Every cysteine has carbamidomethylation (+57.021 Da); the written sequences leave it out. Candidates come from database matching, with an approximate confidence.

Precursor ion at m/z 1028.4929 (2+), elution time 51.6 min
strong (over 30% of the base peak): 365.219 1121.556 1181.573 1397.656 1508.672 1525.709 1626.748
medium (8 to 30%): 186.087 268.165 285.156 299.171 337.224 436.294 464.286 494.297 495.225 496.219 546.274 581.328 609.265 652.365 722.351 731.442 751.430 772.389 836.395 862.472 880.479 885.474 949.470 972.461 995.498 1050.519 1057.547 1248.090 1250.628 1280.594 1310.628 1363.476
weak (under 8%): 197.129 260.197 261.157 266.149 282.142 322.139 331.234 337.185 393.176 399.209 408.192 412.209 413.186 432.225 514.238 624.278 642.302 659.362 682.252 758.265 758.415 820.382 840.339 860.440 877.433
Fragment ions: 260.197 -> y2, 331.234 -> y3, 494.297 -> y4, 581.328 -> y5, 652.365 -> y6, 751.430 -> y7, 880.479 -> y8, 995.498 -> y9, 1181.573 -> y10, 1310.628 -> y11, 1397.656 -> y12, 1525.709 -> y13, 1626.748 -> y14, 186.087 -> b2, 299.171 -> b3, 862.472 -> y8-H2O, 1508.672 -> y13-NH3, 282.142 -> b3-NH3, 412.209 -> b4-H2O, 413.186 -> b4-NH3, 514.238 -> b5-NH3, 642.302 -> b6-NH3, 322.139 -> internal ASY, 393.176 -> internal ASYA
Candidate peptides:
1. QGLMTQSEWDEVASYALK [99%]
Mods: none
Monoisotopic mass: 2054.9619 Da
Mass error: +4.5 ppm
Backbone bonds with an ion: 15 of 17
Precursor neutral mass: 2054.971 Da

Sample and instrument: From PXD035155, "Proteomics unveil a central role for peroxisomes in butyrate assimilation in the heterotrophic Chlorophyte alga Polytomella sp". Origin (species): Polytomella sp. SAG 198.80. Total cell proteins stacked in 12% SDS-PAGE, in-gel trypsin digestion; nanoLC-MS/MS on Ultimate 3000 RSLCnano with C18 column (80 min gradient) and Q Exactive HF; label-free MS1 quantification. Experimental condition: strain: SAG 198.80; material: cells; medium: HBP medium with butyrate (1 gC/L); time: exponential growth phase. The sample was digested using trypsin. For these measurements the instrument was Q Exactive HF.